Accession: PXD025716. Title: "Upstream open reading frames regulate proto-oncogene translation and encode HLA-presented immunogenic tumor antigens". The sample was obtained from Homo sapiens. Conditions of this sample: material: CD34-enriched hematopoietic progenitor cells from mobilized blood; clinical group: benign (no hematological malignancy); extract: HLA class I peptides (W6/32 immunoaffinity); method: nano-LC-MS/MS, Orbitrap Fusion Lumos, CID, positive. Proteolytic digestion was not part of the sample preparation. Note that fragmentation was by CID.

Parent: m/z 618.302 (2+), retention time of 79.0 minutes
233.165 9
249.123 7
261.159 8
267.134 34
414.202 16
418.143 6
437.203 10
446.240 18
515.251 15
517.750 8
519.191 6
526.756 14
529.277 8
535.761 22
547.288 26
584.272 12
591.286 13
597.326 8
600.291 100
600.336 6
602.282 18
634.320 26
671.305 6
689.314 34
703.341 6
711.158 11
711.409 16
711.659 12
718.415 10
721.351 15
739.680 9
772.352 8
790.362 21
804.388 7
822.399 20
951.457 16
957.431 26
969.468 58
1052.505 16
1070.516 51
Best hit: IFGQTSSTFTF
How sure: 99%
Modified residues: none; Monoisotopic mass: 1234.5870 Da; Share of listed intensity explained: 67%; Bond coverage: 8 of 10; Observed mass: 1234.589 Da; Residues the ladder does not order: I1-F2, G3-Q4
Fragment ions:
233.165 9 a2
249.123 7 y2-18
261.159 8 b2
267.134 34 y2
414.202 16 y3
418.143 6 ?
437.203 10 int(STFT)
446.240 18 b4
515.251 15 y4
517.750 8 ?
519.191 6 ?
526.756 14 ?
529.277 8 b5-18
535.761 22 ?
547.288 26 b5
584.272 12 y5-18
591.286 13 ?
597.326 8 ?
600.291 100 ?
600.336 6 ?
602.282 18 y5
634.320 26 b6
671.305 6 y6-18
689.314 34 y6
703.341 6 b7-18
711.158 11 ?
711.409 16 ?
711.659 12 ?
718.415 10 ?
721.351 15 b7
739.680 9 ?
772.352 8 y7-18
790.362 21 y7
804.388 7 b8-18
822.399 20 b8
951.457 16 b9-18
957.431 26 y9-18
969.468 58 b9
1052.505 16 b10-18
1070.516 51 b10